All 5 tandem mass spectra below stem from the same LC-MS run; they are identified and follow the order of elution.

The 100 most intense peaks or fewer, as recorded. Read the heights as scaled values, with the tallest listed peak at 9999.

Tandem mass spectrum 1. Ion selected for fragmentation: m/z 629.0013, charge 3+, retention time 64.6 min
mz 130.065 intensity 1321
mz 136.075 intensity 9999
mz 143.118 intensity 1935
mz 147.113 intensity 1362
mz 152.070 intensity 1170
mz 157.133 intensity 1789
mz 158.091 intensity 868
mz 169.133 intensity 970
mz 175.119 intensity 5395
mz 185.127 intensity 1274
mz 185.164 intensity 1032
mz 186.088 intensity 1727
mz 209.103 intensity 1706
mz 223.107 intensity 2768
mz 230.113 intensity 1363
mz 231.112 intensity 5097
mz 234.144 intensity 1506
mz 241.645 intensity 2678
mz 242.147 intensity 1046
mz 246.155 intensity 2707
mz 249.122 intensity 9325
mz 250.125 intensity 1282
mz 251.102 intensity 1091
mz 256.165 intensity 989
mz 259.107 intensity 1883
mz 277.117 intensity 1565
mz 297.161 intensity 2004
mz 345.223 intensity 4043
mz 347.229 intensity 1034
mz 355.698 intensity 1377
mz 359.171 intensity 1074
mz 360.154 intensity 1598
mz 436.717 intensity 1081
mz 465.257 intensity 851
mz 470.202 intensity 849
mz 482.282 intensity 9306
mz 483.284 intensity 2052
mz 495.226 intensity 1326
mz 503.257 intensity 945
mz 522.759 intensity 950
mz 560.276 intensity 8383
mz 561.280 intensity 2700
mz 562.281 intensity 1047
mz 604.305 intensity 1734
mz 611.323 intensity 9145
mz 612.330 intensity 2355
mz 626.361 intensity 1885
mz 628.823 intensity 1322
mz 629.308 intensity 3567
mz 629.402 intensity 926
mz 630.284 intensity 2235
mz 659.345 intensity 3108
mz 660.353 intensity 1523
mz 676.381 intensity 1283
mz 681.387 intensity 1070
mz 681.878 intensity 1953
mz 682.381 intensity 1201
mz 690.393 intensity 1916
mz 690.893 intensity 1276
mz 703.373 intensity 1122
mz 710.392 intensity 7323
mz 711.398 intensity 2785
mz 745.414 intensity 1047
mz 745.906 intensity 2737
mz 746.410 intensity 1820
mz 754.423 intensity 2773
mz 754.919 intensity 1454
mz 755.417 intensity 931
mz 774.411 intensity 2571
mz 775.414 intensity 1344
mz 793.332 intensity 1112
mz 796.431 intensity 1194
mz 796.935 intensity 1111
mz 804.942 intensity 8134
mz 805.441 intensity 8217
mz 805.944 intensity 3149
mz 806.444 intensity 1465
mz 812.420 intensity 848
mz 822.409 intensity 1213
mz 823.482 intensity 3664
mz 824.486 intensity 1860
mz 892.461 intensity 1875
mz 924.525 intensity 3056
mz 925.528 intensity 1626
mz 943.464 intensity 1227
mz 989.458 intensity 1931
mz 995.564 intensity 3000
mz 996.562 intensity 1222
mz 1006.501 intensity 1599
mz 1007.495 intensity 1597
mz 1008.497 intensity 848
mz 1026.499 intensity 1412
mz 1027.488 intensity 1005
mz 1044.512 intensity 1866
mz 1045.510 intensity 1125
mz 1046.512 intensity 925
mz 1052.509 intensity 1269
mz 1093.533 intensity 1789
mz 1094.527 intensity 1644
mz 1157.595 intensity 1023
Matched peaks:
mz,ion
249.12,a2
482.28,y4
611.32,y5
805.44,y14 2+ isotope
804.94,y14 2+
710.39,y6
175.12,y1
345.22,y3
823.48,y7
805.94,y14 2+ 2nd isotope
924.53,y8
995.56,y9
711.40,y6 isotope
754.42,y13 2+
745.91,y13-NH3 2+
241.65,y4 2+
612.33,y5 isotope
483.28,y4 isotope
297.16,y5-H2O 2+
681.88,y12-NH3 2+
690.39,y12 2+
626.36,y11 2+
259.11,b2-H2O
1044.51,b9-H2O
824.49,y7 isotope
746.41,y13-NH3 2+ isotope
925.53,y8 isotope
360.15,b3-H2O
277.12,b2
806.44,y14 2+ 3rd isotope
754.92,y13 2+ isotope
355.70,y6 2+
230.11,int. TQ
250.13,a2 isotope
690.89,y12 2+ isotope
943.46,b8-H2O
996.56,y9 isotope
682.38,y12-NH3 2+ isotope
796.43,y14-NH3 2+
1045.51,b9-H2O isotope
796.94,y14-NH3 2+ isotope
436.72,b7-H2O 2+
681.39,y12-H2O 2+
745.41,y13-H2O 2+
242.15,y4 2+ isotope
1157.60,b10-H2O
522.76,b9-H2O 2+
755.42,y13 2+ 2nd isotope
1046.51,b9-H2O 2nd isotope
158.09,y1-NH3
465.26,y4-NH3
Sequence: EFTQQNK[Methyl]ATLVEHGIR (probable)

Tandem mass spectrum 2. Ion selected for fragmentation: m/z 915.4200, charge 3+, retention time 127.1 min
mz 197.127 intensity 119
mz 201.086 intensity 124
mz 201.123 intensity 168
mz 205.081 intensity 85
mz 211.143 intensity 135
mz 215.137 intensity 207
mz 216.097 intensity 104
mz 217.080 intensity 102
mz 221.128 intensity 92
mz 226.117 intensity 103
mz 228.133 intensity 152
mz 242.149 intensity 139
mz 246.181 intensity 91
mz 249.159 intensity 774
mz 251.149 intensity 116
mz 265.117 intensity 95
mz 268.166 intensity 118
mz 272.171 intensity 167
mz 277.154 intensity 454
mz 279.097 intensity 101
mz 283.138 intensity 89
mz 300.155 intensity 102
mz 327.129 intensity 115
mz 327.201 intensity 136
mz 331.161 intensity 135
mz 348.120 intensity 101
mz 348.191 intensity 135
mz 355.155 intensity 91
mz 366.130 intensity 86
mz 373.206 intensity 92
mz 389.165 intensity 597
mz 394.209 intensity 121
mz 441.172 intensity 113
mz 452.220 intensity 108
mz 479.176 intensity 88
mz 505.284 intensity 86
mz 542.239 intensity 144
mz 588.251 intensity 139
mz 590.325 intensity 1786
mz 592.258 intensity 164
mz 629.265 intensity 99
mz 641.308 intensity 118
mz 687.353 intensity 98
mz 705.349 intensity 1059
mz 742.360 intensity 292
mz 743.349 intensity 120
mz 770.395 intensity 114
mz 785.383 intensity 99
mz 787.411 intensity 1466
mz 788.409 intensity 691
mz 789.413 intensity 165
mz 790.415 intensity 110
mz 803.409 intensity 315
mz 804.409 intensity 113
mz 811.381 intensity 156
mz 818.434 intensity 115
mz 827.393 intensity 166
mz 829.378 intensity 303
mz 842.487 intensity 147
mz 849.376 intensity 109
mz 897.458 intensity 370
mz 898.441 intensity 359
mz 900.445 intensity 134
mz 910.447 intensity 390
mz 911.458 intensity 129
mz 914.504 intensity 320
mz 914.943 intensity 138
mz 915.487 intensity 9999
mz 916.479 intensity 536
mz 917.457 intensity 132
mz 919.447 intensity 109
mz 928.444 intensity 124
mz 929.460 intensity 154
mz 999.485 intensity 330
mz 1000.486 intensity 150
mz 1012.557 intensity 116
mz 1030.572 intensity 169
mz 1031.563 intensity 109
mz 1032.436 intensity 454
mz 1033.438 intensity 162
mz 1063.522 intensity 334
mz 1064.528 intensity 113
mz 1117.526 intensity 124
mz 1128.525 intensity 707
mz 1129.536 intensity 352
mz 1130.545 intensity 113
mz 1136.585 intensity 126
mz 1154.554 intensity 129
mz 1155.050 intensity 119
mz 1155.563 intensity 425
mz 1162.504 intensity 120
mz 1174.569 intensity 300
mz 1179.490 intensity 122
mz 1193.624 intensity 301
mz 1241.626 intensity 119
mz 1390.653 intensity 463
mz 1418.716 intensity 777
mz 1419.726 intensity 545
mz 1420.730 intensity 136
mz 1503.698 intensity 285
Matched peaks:
mz,ion
1418.72,y15
249.16,a2
389.17,y4
1419.73,y15 isotope
277.15,b2
1032.44,b9
1193.62,y12
827.39,y8
592.26,b5
1033.44,b9 isotope
1420.73,y15 2nd isotope
348.19,b3
1136.59,y11
1179.49,b10
205.08,y2
Sequence: IYAEDPDNNFM[Oxidation]PGAGPLVHLSTPSAD (probable)

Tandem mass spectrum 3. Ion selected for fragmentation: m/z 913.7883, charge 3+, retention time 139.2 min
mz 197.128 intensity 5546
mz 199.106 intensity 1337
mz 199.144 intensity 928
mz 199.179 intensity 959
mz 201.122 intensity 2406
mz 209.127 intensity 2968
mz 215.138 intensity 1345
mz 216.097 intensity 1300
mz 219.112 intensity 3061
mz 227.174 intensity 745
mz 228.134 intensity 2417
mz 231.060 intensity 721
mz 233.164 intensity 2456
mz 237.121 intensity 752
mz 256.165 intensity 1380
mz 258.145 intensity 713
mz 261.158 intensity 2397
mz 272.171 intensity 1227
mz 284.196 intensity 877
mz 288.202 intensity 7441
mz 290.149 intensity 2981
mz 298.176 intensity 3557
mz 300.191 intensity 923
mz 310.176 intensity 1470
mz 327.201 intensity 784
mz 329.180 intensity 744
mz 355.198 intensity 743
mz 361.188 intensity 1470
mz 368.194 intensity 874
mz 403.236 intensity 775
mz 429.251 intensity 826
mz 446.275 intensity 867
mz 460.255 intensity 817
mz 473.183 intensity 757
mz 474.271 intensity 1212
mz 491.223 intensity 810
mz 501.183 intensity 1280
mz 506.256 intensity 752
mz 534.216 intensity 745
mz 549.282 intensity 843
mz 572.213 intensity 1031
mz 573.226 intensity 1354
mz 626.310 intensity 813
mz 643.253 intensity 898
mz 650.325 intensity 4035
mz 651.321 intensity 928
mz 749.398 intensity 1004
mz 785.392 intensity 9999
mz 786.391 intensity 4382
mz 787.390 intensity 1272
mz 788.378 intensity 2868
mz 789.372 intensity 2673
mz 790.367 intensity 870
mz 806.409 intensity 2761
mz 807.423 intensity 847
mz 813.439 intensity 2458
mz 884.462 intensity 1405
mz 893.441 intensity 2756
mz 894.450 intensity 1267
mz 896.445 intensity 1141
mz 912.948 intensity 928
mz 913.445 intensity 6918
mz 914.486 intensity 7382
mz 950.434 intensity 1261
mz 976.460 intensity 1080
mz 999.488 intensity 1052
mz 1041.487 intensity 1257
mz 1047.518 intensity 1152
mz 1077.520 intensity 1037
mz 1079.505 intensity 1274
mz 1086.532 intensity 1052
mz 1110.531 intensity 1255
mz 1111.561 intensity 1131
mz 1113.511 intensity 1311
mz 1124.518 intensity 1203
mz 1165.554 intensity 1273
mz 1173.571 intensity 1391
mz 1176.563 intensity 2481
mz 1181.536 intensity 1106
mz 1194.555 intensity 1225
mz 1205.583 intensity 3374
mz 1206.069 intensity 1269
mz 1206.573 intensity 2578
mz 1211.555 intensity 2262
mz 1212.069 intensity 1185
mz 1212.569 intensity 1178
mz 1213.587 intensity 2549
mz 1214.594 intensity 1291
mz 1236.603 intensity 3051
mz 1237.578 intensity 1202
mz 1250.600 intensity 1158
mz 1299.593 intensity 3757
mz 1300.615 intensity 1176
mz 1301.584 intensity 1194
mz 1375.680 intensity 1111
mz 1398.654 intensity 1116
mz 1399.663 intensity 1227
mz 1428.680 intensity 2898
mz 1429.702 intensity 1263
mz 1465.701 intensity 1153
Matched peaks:
mz,ion
785.39,y6
786.39,y6 isotope
219.11,b2
290.15,b3
1428.68,y12-H2O
788.38,y13 2+
1176.56,y9
361.19,b4
884.46,y7
256.17,int. AAL
787.39,y6 2nd isotope
474.27,b5
1047.52,y8
1375.68,y11
300.19,int. LVS
284.20,int. ALV
446.28,a5
327.20,int. AAAL
258.15,y2-H2O
Sequence: FAAALVSQVQM[Oxidation]EAAQEYVPFHQEK picked at isotope +2 (probable)

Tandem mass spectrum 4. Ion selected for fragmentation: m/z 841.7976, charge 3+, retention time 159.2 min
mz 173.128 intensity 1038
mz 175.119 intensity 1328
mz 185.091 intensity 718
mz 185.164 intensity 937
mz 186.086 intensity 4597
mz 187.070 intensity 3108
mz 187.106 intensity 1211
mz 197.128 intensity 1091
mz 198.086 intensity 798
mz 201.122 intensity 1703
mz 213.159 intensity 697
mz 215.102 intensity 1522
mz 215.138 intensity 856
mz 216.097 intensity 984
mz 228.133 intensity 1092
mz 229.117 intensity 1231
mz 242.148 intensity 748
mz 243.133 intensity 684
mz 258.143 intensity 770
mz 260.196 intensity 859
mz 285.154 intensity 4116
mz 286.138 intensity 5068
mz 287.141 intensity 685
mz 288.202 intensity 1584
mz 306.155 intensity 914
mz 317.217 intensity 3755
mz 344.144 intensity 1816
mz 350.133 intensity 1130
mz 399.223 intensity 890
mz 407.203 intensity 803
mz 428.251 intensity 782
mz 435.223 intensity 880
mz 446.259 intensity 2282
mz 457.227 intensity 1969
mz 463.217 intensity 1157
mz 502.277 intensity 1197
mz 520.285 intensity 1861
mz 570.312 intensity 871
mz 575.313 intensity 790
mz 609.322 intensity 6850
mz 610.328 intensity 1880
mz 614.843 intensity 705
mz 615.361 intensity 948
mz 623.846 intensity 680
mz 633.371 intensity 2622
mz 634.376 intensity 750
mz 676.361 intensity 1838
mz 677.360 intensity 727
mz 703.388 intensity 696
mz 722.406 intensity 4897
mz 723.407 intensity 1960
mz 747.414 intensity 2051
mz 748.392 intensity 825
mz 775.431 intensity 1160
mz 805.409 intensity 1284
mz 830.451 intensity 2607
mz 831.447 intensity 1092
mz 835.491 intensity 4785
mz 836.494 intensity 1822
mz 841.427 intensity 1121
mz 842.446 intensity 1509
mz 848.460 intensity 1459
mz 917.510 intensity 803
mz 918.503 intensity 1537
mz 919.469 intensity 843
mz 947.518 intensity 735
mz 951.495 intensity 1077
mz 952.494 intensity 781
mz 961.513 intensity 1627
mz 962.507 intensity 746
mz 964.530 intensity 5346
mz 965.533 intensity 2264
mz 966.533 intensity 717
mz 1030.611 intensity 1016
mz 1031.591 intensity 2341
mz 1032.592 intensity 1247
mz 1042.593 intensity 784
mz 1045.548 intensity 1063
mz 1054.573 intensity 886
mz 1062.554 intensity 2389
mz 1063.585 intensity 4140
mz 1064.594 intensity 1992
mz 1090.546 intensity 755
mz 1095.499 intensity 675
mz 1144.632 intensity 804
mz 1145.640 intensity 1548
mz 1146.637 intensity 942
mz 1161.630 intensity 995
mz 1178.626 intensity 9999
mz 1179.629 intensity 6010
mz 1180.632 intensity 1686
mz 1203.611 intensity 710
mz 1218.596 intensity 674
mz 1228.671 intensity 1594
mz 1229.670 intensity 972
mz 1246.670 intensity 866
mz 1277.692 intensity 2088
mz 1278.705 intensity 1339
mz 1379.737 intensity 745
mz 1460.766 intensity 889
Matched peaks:
mz,ion
1178.63,y10
609.32,y5
1179.63,y10 isotope
964.53,y8
286.14,b3
722.41,y6
835.49,y7
317.22,y3
187.07,b2
633.37,int. PAHTLL
1031.59,b10
446.26,y4
965.53,y8 isotope
1277.69,y11
457.23,int. DVEL
723.41,y6 isotope
610.33,y5 isotope
520.29,int. PAHTL
836.49,y7 isotope
344.14,int. DVE
201.12,int. TV
1180.63,y10 2nd isotope
1228.67,b12-H2O
1145.64,b11
918.50,b9
215.10,int. VD
1278.71,y11 isotope
805.41,b8
1032.59,b10 isotope
229.12,int. Q[Deamidated]V
187.11,int. VD-CO
463.22,int. IYEG
350.13,int. YEG
228.13,int. LN
197.13,int. TL-H2O
173.13,int. TV-CO
216.10,int. NT
1229.67,b12-H2O isotope
1146.64,b11 isotope
185.16,int. VL-CO
306.16,int. PAH
399.22,b4
1460.77,b14
1054.57,y19-NH3 2+
1246.67,b12
260.20,y2
215.14,int. TL
407.20,int. PAHT
198.09,int. NT-H2O
428.25,y4-H2O
258.14,a3
634.38,int. PAHTLL isotope
966.53,y8 2nd isotope
614.84,b12-H2O 2+
213.16,int. VL
287.14,b3 isotope
243.13,int. EL
623.85,b12 2+
Sequence: GQ[Deamidated]VLPAHTLLNTVDVELIYEGIK (probable)

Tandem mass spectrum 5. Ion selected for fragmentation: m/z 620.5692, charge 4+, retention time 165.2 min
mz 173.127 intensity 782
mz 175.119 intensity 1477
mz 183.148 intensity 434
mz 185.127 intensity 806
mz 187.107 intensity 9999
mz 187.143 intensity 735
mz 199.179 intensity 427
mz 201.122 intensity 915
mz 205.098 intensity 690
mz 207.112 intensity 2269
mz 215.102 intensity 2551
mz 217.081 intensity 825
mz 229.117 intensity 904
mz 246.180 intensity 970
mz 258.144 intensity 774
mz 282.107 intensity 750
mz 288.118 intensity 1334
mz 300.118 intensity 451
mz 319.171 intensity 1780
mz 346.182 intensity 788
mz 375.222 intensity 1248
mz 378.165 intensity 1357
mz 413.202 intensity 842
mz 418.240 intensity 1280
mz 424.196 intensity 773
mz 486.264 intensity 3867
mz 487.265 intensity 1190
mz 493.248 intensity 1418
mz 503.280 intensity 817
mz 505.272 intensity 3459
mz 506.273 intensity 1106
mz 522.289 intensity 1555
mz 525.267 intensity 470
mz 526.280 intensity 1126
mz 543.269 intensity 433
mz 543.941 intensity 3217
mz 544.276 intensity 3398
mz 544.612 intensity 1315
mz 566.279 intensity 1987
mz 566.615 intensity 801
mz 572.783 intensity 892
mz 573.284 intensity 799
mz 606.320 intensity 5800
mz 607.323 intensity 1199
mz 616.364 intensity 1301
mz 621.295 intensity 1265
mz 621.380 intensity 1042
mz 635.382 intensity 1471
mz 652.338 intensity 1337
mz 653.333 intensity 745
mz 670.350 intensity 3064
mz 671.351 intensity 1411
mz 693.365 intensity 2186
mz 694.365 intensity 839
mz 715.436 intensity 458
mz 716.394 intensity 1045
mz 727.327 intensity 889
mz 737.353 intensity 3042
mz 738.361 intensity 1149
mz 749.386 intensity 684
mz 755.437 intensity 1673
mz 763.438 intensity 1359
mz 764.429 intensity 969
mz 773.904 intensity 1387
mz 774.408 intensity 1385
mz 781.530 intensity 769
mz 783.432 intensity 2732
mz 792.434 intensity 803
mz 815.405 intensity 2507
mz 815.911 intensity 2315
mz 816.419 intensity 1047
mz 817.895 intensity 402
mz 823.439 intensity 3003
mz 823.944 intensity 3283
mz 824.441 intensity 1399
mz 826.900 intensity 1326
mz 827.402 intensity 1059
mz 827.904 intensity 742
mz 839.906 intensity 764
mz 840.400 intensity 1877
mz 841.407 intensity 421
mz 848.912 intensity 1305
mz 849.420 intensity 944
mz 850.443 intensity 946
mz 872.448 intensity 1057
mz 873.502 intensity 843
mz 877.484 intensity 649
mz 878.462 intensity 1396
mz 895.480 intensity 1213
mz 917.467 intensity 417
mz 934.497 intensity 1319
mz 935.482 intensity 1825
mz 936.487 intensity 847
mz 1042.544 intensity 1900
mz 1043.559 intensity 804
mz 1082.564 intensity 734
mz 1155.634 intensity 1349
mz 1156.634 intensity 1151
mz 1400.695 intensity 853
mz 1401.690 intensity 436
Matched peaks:
mz,ion
606.32,y6
486.26,b4
505.27,y5
670.35,b6
737.35,y7
783.43,b7
815.41,b14 2+
815.91,b14 2+ isotope
840.40,y15-NH3 2+
319.17,y3
755.44,a7
175.12,y1
671.35,b6 isotope
652.34,b6-H2O
848.91,y15 2+
418.24,y4
607.32,y6 isotope
487.27,b4 isotope
738.36,y7 isotope
506.27,y5 isotope
816.42,b14 2+ 2nd isotope
850.44,y8
849.42,y15 2+ isotope
413.20,int. DPSL
839.91,y15-H2O 2+
282.11,int. DPS-H2O
187.14,a2
749.39,b13-NH3 2+
300.12,int. DPS
Sequence: TLRDPSLPLLELQDIMTSVSGR with a calcium ion in place of two protons (+37.947 Da) (unlocalised) (probable)

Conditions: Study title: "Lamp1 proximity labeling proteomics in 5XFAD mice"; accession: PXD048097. The specimen is from Mus musculus. Sample conditions: treatment: proximity labeling with Lamp1 bait. Protease for the digest: trypsin. Instrument and fragmentation method: Q Exactive, HCD.